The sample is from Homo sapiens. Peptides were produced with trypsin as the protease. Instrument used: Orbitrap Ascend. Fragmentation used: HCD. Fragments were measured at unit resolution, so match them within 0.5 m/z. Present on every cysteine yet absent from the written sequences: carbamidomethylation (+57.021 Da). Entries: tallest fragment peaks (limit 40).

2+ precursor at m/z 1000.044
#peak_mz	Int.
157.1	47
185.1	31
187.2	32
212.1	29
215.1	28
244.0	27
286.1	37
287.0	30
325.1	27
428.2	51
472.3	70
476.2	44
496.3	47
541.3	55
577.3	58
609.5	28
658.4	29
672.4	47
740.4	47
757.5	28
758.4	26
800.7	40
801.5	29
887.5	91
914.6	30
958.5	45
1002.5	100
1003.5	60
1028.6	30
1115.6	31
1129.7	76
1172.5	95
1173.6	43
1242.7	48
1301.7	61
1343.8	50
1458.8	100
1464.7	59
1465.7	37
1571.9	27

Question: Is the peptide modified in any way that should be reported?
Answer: Modified: yes (a heavy SILAC label on K18).

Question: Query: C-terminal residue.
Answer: The residue is lysine (K).

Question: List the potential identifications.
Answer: AIENIDTLTNLESLFLGK[Label:13C(6)15N(2)] [very strong]

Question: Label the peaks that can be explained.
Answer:
- 157.1: a(2)
- 185.1: b(2)
- 212.1: y(2)
- 286.1: a(3)
- 325.1: y(3)
- 428.2: b(4)
- 472.3: y(4)
- 541.3: b(5)
- 672.4: y(6)
- 740.4: b(7)-NH3
- 757.5: b(7)
- 914.6: y(8)
- 1028.6: y(9)
- 1129.7: y(10)
- 1242.7: y(11)
- 1343.8: y(12)
- 1458.8: y(13)
- 1571.9: y(14)

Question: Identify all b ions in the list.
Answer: b2, b4, b5 and b7.